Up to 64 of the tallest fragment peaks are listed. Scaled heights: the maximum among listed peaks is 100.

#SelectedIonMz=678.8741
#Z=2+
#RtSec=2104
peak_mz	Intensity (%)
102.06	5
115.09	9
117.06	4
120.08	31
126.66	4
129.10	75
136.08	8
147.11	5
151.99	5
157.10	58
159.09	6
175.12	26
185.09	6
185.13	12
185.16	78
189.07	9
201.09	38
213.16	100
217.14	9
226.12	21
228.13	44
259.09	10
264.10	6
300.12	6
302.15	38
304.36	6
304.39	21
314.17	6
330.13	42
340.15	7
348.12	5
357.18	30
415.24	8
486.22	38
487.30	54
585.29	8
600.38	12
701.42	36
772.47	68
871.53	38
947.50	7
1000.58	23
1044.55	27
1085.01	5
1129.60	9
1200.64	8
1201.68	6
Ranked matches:
1) (+43.01)-IAEEVATIPSKR (prob. 90%)
Mass error: -5.3 ppm | Intensity explained: 57% | Bond coverage: 9 of 11
Marked peaks:
102.06: imm(E)
129.10: a1
157.10: b1
175.12: y1
185.09: PS internal
201.09: AE internal
228.13: b2
259.09: EE internal
330.13: AEE internal
357.18: b3
486.22: b4
487.30: y4
585.29: b5
600.38: y5
701.42: y6
772.47: y7
871.53: y8
1000.58: y9

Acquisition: Origin (species): Prorocentrum donghaiense. Recorded for this sample: material: cells (field phytoplankton); setting: coastal sea, dinoflagellate bloom area; extract: tryptic peptides, high-pH reversed-phase fraction. The peptides come from proteins digested with trypsin. The fragmentation method was HCD, and the measurements were made on Q Exactive HF.